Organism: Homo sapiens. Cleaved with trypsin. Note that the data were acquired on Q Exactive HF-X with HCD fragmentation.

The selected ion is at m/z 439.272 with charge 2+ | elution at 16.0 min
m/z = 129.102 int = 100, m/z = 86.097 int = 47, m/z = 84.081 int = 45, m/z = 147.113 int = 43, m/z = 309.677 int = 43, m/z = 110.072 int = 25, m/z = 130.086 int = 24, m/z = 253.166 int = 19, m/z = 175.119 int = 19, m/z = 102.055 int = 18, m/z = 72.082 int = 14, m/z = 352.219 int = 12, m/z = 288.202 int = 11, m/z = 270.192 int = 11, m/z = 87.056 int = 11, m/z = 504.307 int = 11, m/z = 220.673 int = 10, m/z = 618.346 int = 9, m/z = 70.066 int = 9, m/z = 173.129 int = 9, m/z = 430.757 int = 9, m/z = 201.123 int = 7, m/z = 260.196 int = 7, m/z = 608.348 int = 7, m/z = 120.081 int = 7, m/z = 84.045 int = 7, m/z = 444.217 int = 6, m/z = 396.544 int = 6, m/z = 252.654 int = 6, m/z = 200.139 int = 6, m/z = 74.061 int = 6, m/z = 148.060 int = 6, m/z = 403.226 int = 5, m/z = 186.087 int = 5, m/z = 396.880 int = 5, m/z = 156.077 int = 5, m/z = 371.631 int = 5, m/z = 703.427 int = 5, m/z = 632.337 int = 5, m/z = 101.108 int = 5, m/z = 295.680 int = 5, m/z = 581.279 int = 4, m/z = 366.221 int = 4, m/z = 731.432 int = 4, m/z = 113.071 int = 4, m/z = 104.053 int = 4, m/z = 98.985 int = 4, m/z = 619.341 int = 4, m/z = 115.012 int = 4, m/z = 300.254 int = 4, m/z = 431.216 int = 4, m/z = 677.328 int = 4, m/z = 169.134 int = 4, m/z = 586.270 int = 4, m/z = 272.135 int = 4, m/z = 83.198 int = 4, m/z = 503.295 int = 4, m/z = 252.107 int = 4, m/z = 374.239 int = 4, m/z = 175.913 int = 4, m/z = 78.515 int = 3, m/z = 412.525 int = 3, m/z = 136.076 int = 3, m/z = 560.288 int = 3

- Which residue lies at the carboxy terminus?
  Lysine, written K.

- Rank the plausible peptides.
  IRPHNLK 0.90

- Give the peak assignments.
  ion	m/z
immonium P	70.066
immonium K-NH3	84.081
immonium L/I	86.097
immonium N	87.056
immonium K	101.108
immonium H	110.072
y1-H2O	129.102
y1-NH3	130.086
y1	147.113
HN internal	252.107
b4^2	252.654
b2-NH3	253.166
y2	260.196
b2	270.192
b5^2	309.677
b6^2	366.221
y3	374.239
prec-NH3^2	430.757
b4	504.307
y5	608.348
b5	618.346
b6	731.432